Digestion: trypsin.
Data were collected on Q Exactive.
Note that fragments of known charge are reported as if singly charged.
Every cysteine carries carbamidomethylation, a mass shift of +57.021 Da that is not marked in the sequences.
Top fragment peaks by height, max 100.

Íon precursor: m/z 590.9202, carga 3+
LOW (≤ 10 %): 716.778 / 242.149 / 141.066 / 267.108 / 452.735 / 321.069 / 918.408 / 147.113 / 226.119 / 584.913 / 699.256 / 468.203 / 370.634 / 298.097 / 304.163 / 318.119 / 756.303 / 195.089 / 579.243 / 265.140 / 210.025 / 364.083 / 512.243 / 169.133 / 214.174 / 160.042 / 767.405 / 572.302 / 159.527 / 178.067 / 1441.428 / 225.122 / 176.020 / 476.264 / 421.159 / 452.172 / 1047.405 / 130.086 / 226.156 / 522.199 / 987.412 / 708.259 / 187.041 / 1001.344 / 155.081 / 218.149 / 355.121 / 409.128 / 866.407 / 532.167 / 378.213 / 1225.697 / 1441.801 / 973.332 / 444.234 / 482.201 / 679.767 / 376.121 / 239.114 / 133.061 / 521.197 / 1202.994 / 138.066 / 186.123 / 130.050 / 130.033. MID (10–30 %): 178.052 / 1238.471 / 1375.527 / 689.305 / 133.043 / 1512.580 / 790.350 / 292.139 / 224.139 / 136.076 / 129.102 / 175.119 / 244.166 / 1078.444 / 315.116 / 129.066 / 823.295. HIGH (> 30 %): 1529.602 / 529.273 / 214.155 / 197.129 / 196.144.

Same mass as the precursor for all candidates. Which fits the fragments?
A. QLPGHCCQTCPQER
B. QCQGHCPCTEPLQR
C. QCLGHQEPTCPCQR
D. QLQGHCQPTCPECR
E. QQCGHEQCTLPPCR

The answer is A, QLPGHCCQTCPQER. Matched b and y ions by option: 13 for A, 1 for B, 2 for C, 3 for D and 1 for E.

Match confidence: secure, 99%
Peak assignments:
1529.602 y12+
529.273 y4+
214.155 a2+
1238.471 y9+
1375.527 y10+
689.305 y5+
133.043 imm C(cam)
1512.580 y12-NH3+
790.350 y6+
292.139 int PGH
224.139 b2-H2O+
175.119 y1+
1078.444 y8+
716.778 y11++
242.149 b2+
321.069 int CC
918.408 y7+
226.119 int PQ
584.913 parent-H2O+++
298.097 int HC
304.163 y2+
756.303 y12-H2O++
195.089 int GH
265.140 y4++
512.243 y4-NH3+
225.122 b2-NH3+
452.172 int PGHC
708.259 y11-NH3++
155.081 int PG
378.213 b4-H2O+
482.201 b8-H2O++